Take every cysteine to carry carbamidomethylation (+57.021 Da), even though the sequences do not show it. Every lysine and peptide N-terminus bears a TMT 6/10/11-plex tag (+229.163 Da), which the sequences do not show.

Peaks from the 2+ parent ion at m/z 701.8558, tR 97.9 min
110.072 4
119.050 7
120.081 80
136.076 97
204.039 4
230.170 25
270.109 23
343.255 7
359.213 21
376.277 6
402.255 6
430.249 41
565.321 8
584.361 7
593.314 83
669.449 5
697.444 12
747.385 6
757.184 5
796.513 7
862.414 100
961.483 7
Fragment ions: 359.213 b1 +E, 430.249 b2 +A, 593.314 b3 +Y, 747.385 b5 +PG, 862.414 b6 +D, 961.483 b7 +V, 402.255 a2, 565.321 a3, 270.109 internal PGD, 120.081 imm F, 136.076 imm Y, 230.170 cleaved tag
Ranked matches:
1) EAYPGDVFYL - very strong
Calculated mass: 1401.7019 Da
Matched intensity: 89%
Backbone bonds with an ion: 6 of 9
Protein: ATP synthase subunit alpha (atp5fa1, Q08BA1)
Residues: 334-343
Organism: Danio rerio
Neutral mass: 1401.697 Da

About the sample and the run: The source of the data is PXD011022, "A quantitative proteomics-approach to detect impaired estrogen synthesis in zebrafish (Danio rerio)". The sample comes from Danio rerio. Recorded for this sample: material: liver; time: 21 days exposure. Digestion: trypsin. Note that the instrument was Q Exactive.